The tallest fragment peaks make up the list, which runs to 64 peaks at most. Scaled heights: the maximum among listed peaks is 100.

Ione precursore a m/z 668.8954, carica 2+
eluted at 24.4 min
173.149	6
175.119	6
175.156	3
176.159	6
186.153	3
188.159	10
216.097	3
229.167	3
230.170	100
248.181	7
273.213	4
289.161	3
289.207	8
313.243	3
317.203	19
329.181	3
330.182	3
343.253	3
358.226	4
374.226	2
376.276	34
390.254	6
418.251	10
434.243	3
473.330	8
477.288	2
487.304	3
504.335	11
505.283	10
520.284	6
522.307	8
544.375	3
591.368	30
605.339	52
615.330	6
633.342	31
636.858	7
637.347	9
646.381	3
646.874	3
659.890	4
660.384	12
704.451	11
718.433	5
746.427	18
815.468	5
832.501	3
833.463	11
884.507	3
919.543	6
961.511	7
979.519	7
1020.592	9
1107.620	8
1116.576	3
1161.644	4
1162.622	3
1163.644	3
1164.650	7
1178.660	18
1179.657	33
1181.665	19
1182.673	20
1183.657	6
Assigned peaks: 376.28 -> y1, 504.34 -> y2, 591.37 -> y3, 704.45 -> y4, 919.54 -> y6, 1020.59 -> y7, 317.20 -> b1, 418.25 -> b2, 505.28 -> b3, 633.34 -> b4, 746.43 -> b5, 833.46 -> b6, 961.51 -> b7, 487.30 -> y2-NH3, 615.33 -> b4-H2O, 289.21 -> a1, 390.25 -> a2, 477.29 -> a3, 718.43 -> a5, 659.89 -> prec-H2O^2, 660.38 -> prec-NH3^2, 329.18 -> internal SQL, 230.17 -> whole tag
Matches:
1. (+229.16)-STSQLSQK(+229.16) 0.99
Mods: a TMT 6/10/11-plex tag on the N-terminus and a TMT 6/10/11-plex tag on K8; Chemical formula: C51[13C]8H103N13[15N]2O19; Theoretical neutral mass: 1335.7764 Da; Precursor mass error: -0.1 ppm; Termini: one end was not made by the enzyme

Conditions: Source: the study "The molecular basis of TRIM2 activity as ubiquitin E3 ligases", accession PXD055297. Organisms in this study: Homo sapiens and Mus musculus. Cleaved with trypsin. The technique used to fragment the peptides was HCD.